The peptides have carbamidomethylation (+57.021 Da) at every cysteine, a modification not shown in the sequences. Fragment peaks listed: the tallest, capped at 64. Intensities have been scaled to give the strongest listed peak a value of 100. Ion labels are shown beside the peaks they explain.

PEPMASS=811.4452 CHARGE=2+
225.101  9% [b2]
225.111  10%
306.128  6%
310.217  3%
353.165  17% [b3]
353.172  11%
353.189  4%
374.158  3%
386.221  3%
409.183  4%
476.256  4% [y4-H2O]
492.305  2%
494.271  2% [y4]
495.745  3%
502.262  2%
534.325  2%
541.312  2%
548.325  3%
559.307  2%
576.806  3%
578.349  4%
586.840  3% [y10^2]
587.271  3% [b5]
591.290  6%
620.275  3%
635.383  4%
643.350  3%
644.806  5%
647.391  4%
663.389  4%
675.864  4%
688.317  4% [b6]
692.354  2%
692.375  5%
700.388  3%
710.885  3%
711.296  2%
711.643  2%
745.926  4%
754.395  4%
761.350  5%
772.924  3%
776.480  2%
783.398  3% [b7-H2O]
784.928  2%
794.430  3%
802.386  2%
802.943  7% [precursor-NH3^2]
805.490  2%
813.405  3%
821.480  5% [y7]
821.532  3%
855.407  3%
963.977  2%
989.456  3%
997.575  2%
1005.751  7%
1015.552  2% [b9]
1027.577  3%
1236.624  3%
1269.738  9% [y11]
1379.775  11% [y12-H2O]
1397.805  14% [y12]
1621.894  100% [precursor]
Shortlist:
#1 SHQPHTLTLIYSPK - firm, 99%
PTMs: none | Elemental formula: C74H116N20O21 | Theoretical neutral mass: 1620.8624 Da | Matched intensity: 53% | Cleavages seen: 8 of 13 | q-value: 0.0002 | Protein's organism: Arabidopsis thaliana

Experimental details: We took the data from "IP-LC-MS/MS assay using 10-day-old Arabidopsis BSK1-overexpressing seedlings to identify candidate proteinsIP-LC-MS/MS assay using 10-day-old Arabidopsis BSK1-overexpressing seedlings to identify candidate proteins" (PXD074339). The biological source of the sample is Arabidopsis thaliana. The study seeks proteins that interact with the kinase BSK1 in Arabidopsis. The sample: material: seedlings; time: 10 days; extract: anti-GFP immunoprecipitation. Protein digestion was performed with trypsin. Spectra were recorded on timsTOF Pro using CID fragmentation.